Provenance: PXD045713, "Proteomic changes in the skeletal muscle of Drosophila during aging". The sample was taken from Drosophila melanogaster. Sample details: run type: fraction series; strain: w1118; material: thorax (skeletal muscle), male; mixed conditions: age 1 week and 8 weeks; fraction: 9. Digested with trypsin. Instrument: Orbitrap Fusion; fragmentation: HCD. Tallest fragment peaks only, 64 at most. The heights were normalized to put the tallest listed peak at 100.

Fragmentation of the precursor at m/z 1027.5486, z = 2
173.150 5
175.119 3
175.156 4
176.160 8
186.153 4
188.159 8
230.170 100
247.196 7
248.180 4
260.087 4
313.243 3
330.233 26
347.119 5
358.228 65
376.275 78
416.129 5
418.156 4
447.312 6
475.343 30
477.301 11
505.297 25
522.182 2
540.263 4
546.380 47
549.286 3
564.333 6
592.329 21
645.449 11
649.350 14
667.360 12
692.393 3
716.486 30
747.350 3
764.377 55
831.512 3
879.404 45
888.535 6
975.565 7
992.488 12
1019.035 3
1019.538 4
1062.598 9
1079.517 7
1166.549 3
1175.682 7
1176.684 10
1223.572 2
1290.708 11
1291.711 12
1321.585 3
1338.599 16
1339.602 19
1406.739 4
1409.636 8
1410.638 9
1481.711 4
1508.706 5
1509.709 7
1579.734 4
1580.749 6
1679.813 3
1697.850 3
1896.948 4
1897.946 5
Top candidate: (+229.16)-QFSGDDISSGDAVAVK(+229.16) [0.99]
Elemental formula: C83[13C]8H146N20[15N]2O31 | Explained intensity: 87% | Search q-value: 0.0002 | Neutral mass: 2053.083 Da
Peaks accounted for:
- y1, 376.275
- y2, 475.343
- y3, 546.380
- y4, 645.449
- y5, 716.486
- y6, 831.512
- y7, 888.535
- y8, 975.565
- y9, 1062.598
- y10, 1175.682
- y11, 1290.708
- b1, 358.228
- b2, 505.297
- b3, 592.329
- b4, 649.350
- b5, 764.377
- b6, 879.404
- b7, 992.488
- b8, 1079.517
- b9, 1166.549
- b10, 1223.572
- b11, 1338.599
- b12, 1409.636
- b13, 1508.706
- b14, 1579.734
- b5-NH3, 747.350
- a1, 330.233
- a2, 477.301
- a3, 564.333
- precursor-NH3^2, 1019.035
- SGD internal, 260.087
- SSGD internal, 347.119
- intact tag, 230.170
- precursor-NH3^2 isotope, 1019.538
- y10 isotope, 1176.684
- y11 isotope, 1291.711
- b11 isotope, 1339.602
- b12 isotope, 1410.638
- b13 isotope, 1509.709
- b14 isotope, 1580.749